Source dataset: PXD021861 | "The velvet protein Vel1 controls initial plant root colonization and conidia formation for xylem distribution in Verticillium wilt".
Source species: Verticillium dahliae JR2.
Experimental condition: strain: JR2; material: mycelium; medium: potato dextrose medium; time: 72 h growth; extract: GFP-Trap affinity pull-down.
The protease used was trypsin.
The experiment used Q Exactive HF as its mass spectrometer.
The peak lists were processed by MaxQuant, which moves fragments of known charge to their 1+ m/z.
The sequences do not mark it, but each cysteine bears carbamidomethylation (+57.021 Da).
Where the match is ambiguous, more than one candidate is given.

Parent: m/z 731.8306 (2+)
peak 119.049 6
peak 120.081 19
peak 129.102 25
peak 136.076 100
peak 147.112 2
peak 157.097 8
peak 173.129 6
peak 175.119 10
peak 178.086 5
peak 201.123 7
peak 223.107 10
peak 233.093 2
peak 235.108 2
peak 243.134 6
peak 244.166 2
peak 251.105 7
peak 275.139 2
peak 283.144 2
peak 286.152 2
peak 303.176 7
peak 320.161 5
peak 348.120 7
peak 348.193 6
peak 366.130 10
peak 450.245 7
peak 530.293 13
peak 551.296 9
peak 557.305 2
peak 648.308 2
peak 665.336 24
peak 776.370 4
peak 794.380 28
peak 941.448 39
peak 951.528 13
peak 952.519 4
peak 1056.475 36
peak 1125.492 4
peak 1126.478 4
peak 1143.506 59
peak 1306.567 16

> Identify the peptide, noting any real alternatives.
{"GVYSDFENTFQR": 0.99}

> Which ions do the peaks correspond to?
175.119 [y1 +R] | 303.176 [y2 +Q] | 450.245 [y3 +F] | 551.296 [y4 +T] | 665.336 [y5 +N] | 794.380 [y6 +E] | 941.448 [y7 +F] | 1056.475 [y8 +D] | 1143.506 [y9 +S] | 1306.567 [y10 +Y] | 157.097 [b2 +GV] | 320.161 [b3 +Y] | 286.152 [y2-NH3] | 648.308 [y5-NH3] | 776.370 [y6-H2O] | 1125.492 [y9-H2O] | 1126.478 [y9-NH3] | 129.102 [a2] | 223.107 [internal YS-CO] | 233.093 [internal YS-H2O] | 251.105 [internal YS] | 348.120 [internal YSD-H2O] | 366.130 [internal YSD] | 120.081 [immonium F] | 136.076 [immonium Y]

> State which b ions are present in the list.
b2 and b3.

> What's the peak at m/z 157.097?
m/z 157.097 = b2; the first 2 residues (GV), charge 1+.

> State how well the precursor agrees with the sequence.
From the calculated m/z, 731.8335, an error of -4.0 ppm follows.